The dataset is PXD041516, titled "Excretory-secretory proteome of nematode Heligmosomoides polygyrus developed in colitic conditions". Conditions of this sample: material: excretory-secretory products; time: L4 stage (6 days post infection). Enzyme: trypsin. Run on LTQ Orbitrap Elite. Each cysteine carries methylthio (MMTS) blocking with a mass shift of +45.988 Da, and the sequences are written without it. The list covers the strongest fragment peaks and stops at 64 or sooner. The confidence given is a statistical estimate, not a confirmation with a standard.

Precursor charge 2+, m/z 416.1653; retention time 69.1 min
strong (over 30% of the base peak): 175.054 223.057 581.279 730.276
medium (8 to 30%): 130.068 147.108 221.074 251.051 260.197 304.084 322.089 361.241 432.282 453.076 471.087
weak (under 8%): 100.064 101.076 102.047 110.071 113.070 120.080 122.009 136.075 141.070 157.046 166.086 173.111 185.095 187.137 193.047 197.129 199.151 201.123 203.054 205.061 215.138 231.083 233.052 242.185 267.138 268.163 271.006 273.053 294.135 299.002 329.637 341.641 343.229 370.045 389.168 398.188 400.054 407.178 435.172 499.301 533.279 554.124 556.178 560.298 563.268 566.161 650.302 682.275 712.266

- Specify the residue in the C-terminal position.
  Lysine, written K.

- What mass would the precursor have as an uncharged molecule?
  830.316 Da, found by subtracting 1.00728 from the m/z and multiplying the difference by 2.

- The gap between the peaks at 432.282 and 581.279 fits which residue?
  A residue mass of 148.997, that of cysteine (C) with methylthio (MMTS) blocking, matches the observed gap of 148.997.

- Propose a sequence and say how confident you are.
  #1 TCCATLK [99%]

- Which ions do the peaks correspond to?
    197.129 internal-TL-H2O
  215.138 internal-TL
  223.057 a2
  242.185 y2-H2O
  251.051 b2
  260.197 y2
  271.006 internal-CC-CO
  299.002 internal-CC
  322.089 internal-CAT
  400.054 b3
  432.282 y4
  435.172 internal-CATL
  453.076 b4-H2O
  471.087 b4
  554.124 b5-H2O
  563.268 y5-H2O
  581.279 y5
  712.266 y6-H2O
  730.276 y6

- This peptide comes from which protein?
  DB domain-containing protein (HPBE_LOCUS10981, A0A183FSN8), residues 27 to 33.

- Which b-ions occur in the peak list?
  b2, b3 and b4.

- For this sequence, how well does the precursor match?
  m/z (calc) = 416.1652; error = +0.2 ppm.

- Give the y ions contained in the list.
  y2, y4, y5 and y6.